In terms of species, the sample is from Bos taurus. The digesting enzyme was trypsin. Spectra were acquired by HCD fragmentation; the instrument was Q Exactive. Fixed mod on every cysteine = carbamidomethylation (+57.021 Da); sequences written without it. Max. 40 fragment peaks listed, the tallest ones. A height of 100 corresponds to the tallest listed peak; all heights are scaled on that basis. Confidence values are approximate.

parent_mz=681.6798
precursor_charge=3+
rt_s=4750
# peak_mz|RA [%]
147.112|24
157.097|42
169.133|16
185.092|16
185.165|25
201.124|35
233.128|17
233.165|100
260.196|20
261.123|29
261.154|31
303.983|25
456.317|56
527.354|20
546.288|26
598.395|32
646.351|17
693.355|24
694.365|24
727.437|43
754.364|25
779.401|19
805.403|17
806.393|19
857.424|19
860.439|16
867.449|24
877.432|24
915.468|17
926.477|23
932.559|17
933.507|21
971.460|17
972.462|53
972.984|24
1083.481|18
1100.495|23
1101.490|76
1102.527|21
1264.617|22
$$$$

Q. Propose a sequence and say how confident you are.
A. VGADLSHVFCTQ(deam)EAAPVIK 95%

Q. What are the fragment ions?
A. y(1) = 147.112 | b(2) = 157.097 | y(2) = 260.196 | y(4) = 456.317 | y(5) = 527.354 | y(6) = 598.395 | y(7) = 727.437 | b(8) = 779.401 | b(9) = 926.477 | y(18) 2+ = 972.462 | y(11) = 1264.617